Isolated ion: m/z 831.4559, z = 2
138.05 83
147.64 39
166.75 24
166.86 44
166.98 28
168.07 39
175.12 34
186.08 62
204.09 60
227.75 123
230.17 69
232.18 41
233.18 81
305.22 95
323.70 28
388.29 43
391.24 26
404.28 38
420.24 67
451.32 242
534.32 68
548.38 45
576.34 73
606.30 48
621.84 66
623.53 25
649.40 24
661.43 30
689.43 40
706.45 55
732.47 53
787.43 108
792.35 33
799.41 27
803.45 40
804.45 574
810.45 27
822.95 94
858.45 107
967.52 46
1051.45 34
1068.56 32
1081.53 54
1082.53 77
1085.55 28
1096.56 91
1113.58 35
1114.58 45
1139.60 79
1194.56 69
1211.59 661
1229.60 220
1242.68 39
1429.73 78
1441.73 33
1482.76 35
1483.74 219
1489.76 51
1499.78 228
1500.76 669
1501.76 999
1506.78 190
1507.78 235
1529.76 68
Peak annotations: 305.22 is tag ion | 420.24 is b1 | 451.32 is y1 | 576.34 is b2 | 606.30 is b7^2 | 621.84 is y7^2 | 661.43 is a3 | 689.43 is b3 | 787.43 is b4-NH3 | 804.45 is b4 | 822.95 is parent-NH3^2 | 858.45 is y4 | 967.52 is b5 | 1068.56 is y6-H2O | 1096.56 is b6 | 1194.56 is b7-NH3 | 1211.59 is b7 | 1242.68 is y7
Leading candidate: (+304.21)-DRLDYEDK(+304.21) [0.98]
Molecular formula: C60[13C]14H118N14[15N]4O24; Calculated monoisotopic mass: 1660.8917 Da; Precursor mass error: +3.3 ppm; Cleavages seen: 7 of 7; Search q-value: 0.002; From protein: Liprin-beta-1 (PPFIBP1, Q86W92); Species: Homo sapiens; Neutral mass: 1660.897 Da

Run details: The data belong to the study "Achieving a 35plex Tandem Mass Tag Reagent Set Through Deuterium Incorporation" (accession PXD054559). Material from Homo sapiens was analysed. Conditions of this sample: material: cells. The peptides come from proteins digested with trypsin. Fragmentation: HCD.